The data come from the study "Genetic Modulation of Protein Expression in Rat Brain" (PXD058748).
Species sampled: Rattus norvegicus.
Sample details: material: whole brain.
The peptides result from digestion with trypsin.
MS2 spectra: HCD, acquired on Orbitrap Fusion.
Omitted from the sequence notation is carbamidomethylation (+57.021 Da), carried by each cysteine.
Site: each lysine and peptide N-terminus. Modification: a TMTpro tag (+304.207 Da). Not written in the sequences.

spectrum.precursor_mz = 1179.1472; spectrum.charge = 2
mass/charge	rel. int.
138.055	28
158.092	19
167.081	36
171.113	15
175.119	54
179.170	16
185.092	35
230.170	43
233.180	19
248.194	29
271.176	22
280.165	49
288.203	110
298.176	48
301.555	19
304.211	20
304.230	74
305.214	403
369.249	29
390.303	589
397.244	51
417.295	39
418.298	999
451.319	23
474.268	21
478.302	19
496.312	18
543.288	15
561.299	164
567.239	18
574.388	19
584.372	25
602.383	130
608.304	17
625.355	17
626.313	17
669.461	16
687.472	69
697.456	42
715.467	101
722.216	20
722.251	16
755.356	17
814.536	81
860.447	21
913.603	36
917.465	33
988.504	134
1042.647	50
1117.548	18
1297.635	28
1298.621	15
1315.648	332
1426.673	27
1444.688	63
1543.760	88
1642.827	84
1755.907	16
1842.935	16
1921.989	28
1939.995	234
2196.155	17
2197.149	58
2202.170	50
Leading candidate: LPSIVVEPTEAGAVESGELR
Probability correct: 99%
Share of listed intensity explained: 88% | Backbone bonds with an ion: 15 of 19 | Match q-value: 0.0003 | Protein: LBH domain containing 2 (Lbhd2, A0ABK0LLT7) | Protein positions: 96-115 | Measured neutral mass: 2356.280 Da | Order not shown by the fragments: P8-T9, A13-E15, G17-E18
Ions assigned: 418.298 is b1, 390.303 is a1, 305.214 is intact tag, 1315.648 is y13, 1939.995 is y19, 561.299 is y5, 988.504 is y10, 602.383 is b3, 288.203 is y2, 715.467 is b4, 1543.760 is y15, 1642.827 is y16, 814.536 is b5, 687.472 is a4, 1444.688 is y14, 175.119 is y1, 397.244 is internal-PSIV, 1042.647 is b7, 280.165 is internal-PSI-H2O, 298.176 is internal-PSI, 697.456 is b4-H2O, 913.603 is b6, 167.081 is internal-PS-H2O, 185.092 is internal-PS, 917.465 is y9, 1297.635 is y13-H2O, 1921.989 is y19-H2O, 1426.673 is y14-H2O, 584.372 is b3-H2O, 271.176 is y2-NH3, 474.268 is y4, 860.447 is y8, 158.092 is y1-NH3, 574.388 is a3, 1117.548 is y11, 496.312 is internal-PSIVV, 625.355 is internal-PSIVVE, 1842.935 is y18, 1755.907 is y17, 543.288 is y5-H2O, 1298.621 is y13-NH3, 171.113 is internal-AV